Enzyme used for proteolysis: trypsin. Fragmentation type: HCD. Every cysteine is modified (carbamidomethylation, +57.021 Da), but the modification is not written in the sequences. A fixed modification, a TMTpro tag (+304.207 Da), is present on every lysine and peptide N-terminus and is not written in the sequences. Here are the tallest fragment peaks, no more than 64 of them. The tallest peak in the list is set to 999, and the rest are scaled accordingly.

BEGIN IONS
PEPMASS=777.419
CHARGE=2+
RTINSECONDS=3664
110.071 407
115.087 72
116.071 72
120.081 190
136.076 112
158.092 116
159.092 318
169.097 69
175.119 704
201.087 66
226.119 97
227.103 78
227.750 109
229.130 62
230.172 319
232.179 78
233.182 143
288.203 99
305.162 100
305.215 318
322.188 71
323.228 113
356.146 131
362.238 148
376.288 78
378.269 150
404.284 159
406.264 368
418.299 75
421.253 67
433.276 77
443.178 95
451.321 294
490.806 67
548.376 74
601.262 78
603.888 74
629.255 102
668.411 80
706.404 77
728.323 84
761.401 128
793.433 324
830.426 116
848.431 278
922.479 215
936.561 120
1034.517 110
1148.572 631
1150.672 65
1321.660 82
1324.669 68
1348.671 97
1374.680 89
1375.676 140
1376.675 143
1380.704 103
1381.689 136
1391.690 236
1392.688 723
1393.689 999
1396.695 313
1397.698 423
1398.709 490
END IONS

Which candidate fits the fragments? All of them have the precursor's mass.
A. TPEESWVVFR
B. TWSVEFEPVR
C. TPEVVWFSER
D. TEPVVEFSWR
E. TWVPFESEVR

A.

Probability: 0.99
Matched peaks:
| m/z | ion |
|---|---|
| 175.12 | y1+ |
| 322.19 | y2+ |
| 421.25 | y3+ |
| 706.40 | y5+ |
| 793.43 | y6+ |
| 922.48 | y7+ |
| 1148.57 | y9+ |
| 406.26 | b1+ |
| 761.40 | b4+ |
| 848.43 | b5+ |
| 1034.52 | b6+ |
| 158.09 | y1-NH3+ |
| 305.16 | y2-NH3+ |
| 830.43 | b5-H2O+ |
| 378.27 | a1+ |
| 356.15 | int. PEE |
| 443.18 | int. PEES |
| 629.26 | int. PEESW |
| 728.32 | int. PEESWV |
| 120.08 | Imm-F |
| 159.09 | Imm-W |
| 305.22 | tag ion |